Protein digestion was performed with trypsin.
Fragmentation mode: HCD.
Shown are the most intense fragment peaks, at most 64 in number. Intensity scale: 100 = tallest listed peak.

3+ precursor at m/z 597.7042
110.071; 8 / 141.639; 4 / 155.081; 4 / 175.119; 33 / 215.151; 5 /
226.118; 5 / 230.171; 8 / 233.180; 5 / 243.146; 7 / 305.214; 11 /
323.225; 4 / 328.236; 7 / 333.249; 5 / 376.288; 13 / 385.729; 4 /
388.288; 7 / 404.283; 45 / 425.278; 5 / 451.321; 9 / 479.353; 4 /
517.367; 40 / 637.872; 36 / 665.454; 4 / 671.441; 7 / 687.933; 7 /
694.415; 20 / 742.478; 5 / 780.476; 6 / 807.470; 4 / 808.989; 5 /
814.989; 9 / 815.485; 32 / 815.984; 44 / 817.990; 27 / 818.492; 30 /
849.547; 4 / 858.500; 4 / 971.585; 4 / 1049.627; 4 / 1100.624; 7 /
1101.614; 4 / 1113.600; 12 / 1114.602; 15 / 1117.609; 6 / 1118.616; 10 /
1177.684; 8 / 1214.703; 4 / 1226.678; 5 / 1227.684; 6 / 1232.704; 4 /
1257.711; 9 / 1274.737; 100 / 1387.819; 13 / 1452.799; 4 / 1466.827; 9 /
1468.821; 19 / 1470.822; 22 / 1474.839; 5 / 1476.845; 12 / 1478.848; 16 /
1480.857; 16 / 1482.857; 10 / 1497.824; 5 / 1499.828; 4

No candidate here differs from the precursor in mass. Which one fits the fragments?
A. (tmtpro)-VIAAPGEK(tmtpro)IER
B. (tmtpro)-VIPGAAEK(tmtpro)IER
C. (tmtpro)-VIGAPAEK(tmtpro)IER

The answer is B.

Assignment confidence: 99%
Annotated peaks: internal PG 155.081, y1+ 175.119, internal PGA 226.118, whole tag 305.214, a1+ 376.288, b1+ 404.283, y4++ 425.278, b2+ 517.367, y9++ 637.872, b4+ 671.441, b8++ 687.933, y10++ 694.415, b5+ 742.478, b10++ 808.989, y4+ 849.547, internal PGAAEK(tmtpro) 858.500, y6+ 1049.627, y8+ 1177.684, y9-NH3+ 1257.711, y9+ 1274.737, y10+ 1387.819